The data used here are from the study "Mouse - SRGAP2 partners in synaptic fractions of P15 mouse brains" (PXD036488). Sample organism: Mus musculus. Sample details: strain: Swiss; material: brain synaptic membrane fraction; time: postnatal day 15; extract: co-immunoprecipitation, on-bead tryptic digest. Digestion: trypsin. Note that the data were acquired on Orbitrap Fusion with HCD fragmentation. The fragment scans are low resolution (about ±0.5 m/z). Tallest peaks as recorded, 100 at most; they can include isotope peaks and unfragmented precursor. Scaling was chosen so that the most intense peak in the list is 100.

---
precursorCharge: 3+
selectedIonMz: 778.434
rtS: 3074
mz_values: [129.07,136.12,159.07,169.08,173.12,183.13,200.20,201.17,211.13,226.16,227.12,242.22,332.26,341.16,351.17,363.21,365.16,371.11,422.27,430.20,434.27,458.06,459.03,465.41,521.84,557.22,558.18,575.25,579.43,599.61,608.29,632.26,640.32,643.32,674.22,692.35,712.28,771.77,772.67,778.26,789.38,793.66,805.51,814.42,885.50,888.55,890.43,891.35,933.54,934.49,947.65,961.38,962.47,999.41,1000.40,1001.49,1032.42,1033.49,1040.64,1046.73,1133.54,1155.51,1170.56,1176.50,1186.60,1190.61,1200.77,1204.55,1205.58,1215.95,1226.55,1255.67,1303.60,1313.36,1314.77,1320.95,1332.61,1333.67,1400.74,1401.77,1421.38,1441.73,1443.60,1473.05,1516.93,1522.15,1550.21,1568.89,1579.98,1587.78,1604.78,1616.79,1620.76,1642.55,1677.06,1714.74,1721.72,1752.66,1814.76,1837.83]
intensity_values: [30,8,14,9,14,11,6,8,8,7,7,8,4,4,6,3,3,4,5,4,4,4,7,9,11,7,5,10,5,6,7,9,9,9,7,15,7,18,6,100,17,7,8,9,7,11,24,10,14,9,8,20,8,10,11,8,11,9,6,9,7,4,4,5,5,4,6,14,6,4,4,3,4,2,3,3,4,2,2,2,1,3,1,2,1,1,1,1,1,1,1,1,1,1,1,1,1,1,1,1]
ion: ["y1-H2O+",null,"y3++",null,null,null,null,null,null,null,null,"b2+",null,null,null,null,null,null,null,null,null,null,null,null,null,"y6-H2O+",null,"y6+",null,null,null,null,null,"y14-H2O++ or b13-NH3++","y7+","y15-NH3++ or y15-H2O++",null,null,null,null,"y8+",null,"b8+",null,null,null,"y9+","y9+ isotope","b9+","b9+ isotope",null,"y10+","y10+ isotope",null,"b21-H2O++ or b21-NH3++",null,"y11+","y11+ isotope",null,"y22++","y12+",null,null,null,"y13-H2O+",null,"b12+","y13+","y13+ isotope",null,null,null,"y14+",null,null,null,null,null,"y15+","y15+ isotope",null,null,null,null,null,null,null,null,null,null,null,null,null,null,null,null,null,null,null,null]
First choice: LKPPANIAQPVATAATDVSNGAVK
Assignment confidence: 98%
Runners-up: none close
Mods: none
Elemental formula: C102H173N29O33
Calculated mass: 2332.2751 Da
Share of listed intensity explained: 40%
Backbone bonds with an ion: 13 of 23
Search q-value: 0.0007
Measured neutral mass: 2332.280 Da